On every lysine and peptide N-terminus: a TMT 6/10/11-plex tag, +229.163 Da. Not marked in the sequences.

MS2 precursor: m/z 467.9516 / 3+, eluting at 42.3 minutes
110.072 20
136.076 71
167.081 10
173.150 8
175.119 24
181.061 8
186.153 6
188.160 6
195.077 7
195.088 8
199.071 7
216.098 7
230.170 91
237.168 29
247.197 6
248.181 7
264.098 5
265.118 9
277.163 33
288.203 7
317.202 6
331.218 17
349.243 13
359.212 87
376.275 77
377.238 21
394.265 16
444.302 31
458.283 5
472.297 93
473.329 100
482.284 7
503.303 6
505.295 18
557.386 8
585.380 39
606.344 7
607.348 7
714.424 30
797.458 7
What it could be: {"EIIETNPK": "99%"}
Chemical formula: C57[13C]8H110N12[15N]2O19; Calculated mass: 1400.8281 Da; Mass error: +3.5 ppm; Backbone bonds with an ion: 6 of 7; Protein: Coatomer subunit beta (KIW84_076892, A0A9D4VXQ5); Organism: Pisum sativum; Precursor neutral mass: 1400.833 Da; Order taken from the database: T5-N6
Peaks accounted for: 216.098 is internal TN, 230.170 is intact tag, 237.168 is y(2)++, 331.218 is a(1)+, 359.212 is b(1)+, 376.275 is y(1)+, 444.302 is a(2)+, 472.297 is b(2)+, 473.329 is y(2)+, 557.386 is a(3)+, 585.380 is b(3)+, 714.424 is b(4)+, 797.458 is b(5)-H2O+

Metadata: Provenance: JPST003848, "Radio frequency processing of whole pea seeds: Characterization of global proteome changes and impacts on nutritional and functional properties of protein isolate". The specimen is from Lathyrus oleraceus subsp. oleraceus. The peptides come from proteins digested with trypsin. Acquisition: HCD on Q Exactive.